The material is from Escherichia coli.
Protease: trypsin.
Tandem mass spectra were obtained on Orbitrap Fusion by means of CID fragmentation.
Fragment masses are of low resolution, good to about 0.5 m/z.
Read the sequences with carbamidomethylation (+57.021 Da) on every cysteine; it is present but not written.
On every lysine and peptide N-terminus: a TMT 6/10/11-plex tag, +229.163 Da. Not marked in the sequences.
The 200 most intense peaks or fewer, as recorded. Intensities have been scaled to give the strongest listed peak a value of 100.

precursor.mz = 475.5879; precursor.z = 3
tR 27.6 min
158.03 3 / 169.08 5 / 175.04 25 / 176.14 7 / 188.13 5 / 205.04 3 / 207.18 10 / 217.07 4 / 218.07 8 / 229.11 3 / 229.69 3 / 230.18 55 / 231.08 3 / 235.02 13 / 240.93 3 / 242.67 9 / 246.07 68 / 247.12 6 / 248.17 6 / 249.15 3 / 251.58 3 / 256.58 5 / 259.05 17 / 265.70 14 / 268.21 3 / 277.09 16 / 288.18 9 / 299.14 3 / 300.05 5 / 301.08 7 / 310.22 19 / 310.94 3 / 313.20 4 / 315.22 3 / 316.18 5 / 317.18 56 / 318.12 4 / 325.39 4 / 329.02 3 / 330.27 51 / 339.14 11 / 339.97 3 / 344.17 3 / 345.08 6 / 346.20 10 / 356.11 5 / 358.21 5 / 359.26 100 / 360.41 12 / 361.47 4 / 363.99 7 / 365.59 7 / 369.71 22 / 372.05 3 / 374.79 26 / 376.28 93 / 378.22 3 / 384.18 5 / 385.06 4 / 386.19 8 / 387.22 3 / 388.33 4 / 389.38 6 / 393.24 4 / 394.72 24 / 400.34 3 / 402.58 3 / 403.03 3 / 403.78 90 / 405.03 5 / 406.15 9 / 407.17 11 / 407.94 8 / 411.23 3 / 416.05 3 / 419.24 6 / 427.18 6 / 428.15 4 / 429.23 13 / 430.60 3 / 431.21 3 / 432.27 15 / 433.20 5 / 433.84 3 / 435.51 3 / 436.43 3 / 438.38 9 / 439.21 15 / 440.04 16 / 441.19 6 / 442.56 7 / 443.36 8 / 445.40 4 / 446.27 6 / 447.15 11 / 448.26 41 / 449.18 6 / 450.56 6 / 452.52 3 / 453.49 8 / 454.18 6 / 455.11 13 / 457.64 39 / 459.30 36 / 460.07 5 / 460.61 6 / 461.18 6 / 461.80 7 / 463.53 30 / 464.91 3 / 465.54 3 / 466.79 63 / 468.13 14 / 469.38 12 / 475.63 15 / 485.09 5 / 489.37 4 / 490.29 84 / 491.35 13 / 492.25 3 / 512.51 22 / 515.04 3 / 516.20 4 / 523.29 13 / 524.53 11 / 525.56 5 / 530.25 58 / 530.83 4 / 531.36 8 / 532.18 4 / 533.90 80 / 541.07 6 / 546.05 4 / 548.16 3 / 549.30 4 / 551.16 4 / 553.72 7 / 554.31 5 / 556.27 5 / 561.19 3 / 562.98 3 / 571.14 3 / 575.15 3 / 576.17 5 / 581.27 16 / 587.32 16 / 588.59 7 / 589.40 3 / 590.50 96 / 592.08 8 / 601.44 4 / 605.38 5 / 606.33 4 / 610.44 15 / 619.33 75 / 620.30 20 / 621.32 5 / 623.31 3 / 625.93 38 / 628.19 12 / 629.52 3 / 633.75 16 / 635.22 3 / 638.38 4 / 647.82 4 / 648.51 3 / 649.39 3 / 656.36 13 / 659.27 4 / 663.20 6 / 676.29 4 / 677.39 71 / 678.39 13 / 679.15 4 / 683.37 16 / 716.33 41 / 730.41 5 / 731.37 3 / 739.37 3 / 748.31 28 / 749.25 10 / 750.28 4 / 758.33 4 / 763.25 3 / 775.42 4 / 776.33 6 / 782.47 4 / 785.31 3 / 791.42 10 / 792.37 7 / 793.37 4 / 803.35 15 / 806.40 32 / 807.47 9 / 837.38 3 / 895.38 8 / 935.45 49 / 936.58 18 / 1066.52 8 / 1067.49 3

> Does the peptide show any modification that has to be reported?
No modifications to list.

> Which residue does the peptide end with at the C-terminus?
R = arginine.

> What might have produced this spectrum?
QATFEEMIAR [0.99]

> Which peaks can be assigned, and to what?
y1 at 175.04, y2 at 246.07, y5^2+ at 310.22, a1 at 330.27, b1 at 358.21, y3 at 359.26, y3 iso1 at 360.41, y6^2+ at 374.79, b5-18^2+ at 394.72, b5^2+ at 403.78, b2 at 429.23, y7^2+ at 448.26, b6-18^2+ at 459.30, b6^2+ at 468.13, y4 at 490.29, y4 iso1 at 491.35, b3 at 530.25, b7^2+ at 533.90, b8-18^2+ at 581.27, b8^2+ at 590.50, y5 at 619.33, y5 iso1 at 620.30, b9^2+ at 625.93, b4 at 677.39, b4 iso1 at 678.39, y6 at 748.31, y6 iso1 at 749.25, b5 at 806.40, b5 iso1 at 807.47, y7 at 895.38, b6 at 935.45, b6 iso1 at 936.58, b7 at 1066.52

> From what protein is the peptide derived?
Large ribosomal subunit protein uL13 (rplM, P0AA12), residues 86 to 95.